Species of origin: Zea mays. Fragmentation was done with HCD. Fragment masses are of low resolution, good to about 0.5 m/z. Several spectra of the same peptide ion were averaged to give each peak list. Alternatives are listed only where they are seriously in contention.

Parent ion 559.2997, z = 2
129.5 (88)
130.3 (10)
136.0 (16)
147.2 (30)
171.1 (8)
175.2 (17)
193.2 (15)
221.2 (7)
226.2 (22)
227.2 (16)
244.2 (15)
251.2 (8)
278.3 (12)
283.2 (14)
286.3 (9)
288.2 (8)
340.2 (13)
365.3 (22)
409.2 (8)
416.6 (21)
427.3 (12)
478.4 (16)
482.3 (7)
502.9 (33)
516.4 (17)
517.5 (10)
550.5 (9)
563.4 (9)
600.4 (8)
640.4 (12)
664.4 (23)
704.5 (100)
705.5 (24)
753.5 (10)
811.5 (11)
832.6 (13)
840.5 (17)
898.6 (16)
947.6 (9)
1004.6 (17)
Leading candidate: LGDKPEISMK
Estimated probability: 99%
Other contenders: nothing close
Modifications: none
Chemical formula: C48H84N12O16S
Theoretical neutral mass: 1116.5849 Da
Intensity explained: 47%
Order not fixed by the main ion series: P5-E6
Ion assignments:
- y1, 147.2
- y2, 278.3
- y3, 365.3
- y4, 478.4
- y6, 704.5
- y7, 832.6
- y8, 947.6
- y9, 1004.6
- y9²⁺, 502.9
- b2, 171.1
- b3, 286.3
- b6, 640.4
- b7, 753.5
- b8, 840.5
- precursor-H2O²⁺, 550.5
- y6 isotope, 705.5